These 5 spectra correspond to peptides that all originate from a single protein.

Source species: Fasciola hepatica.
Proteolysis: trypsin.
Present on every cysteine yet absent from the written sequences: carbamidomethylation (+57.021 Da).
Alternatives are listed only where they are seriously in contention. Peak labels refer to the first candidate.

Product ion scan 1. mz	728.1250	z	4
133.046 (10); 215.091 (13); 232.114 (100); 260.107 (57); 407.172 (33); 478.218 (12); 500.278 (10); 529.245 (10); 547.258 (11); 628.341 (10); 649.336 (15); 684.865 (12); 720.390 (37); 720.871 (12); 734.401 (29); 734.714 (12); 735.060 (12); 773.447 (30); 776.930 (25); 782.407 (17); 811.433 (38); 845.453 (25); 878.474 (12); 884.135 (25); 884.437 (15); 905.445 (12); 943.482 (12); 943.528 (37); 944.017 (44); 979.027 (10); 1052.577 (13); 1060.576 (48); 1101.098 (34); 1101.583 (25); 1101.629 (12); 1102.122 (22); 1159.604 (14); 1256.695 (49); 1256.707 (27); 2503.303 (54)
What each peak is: 500.278 [y4], 1052.577 [y9], 649.336 [y12^2 +GST], 684.865 [y13^2 +A], 720.390 [y14^2 +A], 776.930 [y15^2 +L], 845.453 [y16^2 +H], 943.528 [y18^2 +PV], 979.027 [y19^2 +A], 1101.098 [y21^2 +PF], 734.401 [y21^3], 782.407 [y23^3 +GS], 811.433 [y24^3 +S], 2503.303 [y25 +A], 884.135 [y26^3 +F], 260.107 [b2 +CV], 407.172 [b3 +F], 478.218 [b4 +A], 232.114 [a2]
Candidate: CVFASGSPFAPVHLAAGSTPGIERPIDR, secure, 99%

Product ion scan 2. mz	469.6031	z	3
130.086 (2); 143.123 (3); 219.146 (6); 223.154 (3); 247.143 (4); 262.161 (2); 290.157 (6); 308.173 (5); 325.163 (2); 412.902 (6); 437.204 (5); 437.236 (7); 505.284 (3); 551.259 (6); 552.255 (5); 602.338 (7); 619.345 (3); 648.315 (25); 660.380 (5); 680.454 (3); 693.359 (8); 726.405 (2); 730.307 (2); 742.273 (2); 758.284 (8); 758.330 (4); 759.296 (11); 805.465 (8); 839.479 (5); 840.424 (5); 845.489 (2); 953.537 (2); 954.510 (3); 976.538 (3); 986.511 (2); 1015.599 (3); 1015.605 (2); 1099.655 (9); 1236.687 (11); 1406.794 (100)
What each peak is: 505.284 [y4], 602.338 [y5 +P], 437.236 [y7^2 +RD], 1236.687 [y10 +HIL], 412.902 [y10^3], 308.173 [b3 +GLH], 805.465 [b7], 1015.605 [b9 +PL], 130.086 [y1-NH3], 290.157 [b3-H2O], 1406.794 [prec]
Candidate: GLHILRDPLMNK, secure, 99%

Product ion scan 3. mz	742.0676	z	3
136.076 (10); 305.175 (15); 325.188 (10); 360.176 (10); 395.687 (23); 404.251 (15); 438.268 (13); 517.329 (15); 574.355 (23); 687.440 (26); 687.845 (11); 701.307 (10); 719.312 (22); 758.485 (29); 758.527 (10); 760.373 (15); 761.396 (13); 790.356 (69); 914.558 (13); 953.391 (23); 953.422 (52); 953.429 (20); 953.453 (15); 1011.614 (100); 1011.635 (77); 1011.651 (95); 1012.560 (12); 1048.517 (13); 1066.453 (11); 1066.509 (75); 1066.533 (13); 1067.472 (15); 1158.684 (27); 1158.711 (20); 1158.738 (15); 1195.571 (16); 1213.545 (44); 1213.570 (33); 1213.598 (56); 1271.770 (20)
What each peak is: 404.251 [y4], 517.329 [y5 +I], 574.355 [y6 +G], 687.440 [y7 +L], 758.485 [y8 +A], 914.558 [y10 +GV], 1011.614 [y11 +P], 1158.684 [y12 +F], 1271.770 [y13 +I], 719.312 [b7], 790.356 [b8 +A], 395.687 [b8^2], 953.422 [b9 +Y], 1066.509 [b10 +I], 1213.570 [b11 +F], 701.307 [b7-H2O], 1195.571 [b11-H2O], 760.373 [b15-H2O^2], 325.188 [PGVA internal], 438.268 [PGVAL internal], 136.076 [Imm-Y]
Candidate: HPGQANNAYIFPGVALGIVTGK, secure, 99%

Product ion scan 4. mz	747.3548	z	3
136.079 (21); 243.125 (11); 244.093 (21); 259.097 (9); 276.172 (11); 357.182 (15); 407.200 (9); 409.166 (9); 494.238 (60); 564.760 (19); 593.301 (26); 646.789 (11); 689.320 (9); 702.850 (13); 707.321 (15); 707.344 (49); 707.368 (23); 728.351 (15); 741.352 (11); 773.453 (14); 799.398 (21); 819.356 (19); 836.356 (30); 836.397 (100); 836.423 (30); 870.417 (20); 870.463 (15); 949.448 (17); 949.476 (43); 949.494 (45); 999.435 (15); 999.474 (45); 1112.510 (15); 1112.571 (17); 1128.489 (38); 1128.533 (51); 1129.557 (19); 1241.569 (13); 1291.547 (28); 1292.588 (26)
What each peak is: 276.172 [y2 +TR], 407.200 [y3 +M], 494.238 [y4 +S], 593.301 [y5 +V], 707.344 [y6 +N], 836.397 [y7 +E], 949.476 [y8 +I], 1241.569 [y10 +EY], 244.093 [b3 +GAD], 357.182 [b4 +L], 728.351 [b7 +KEN], 799.398 [b8 +A], 870.417 [b9 +A], 999.474 [b10 +E], 1128.533 [b11 +E], 564.760 [b11^2], 819.356 [y7-NH3], 741.352 [prec-H2O^3]
Candidate: GADLKENAAEEYIENVSMTR, secure, 99%

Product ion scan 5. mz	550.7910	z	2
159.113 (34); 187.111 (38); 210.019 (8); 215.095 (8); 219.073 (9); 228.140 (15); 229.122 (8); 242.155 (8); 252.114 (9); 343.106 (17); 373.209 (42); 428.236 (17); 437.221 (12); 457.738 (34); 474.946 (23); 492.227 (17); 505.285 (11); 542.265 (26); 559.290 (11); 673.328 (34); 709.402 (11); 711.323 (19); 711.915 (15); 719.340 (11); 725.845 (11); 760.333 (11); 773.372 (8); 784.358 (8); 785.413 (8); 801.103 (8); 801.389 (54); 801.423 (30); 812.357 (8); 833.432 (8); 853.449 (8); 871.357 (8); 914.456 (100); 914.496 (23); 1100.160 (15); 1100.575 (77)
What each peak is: 373.209 [y3 +PEK], 559.290 [y4 +W], 673.328 [y5 +N], 801.389 [y6 +Q], 914.456 [y7 +L], 457.738 [y7^2], 187.111 [b2 +SV], 542.265 [y4-NH3], 784.358 [y6-NH3], 159.113 [a2], 1100.575 [prec]
Candidate: SVLQNWPEK, secure, 99%

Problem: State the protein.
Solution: Malic enzyme (D915_004108, A0A4E0RCT2).

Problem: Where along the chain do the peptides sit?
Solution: GLHILRDPLMNK (23-34), GADLKENAAEEYIENVSMTR (59-78), SVLQNWPEK (152-160), CVFASGSPFAPVHLAAGSTPGIERPIDR (450-477), HPGQANNAYIFPGVALGIVTGK (478-499).

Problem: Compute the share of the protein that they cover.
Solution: 91 of 584 residues covered (16%).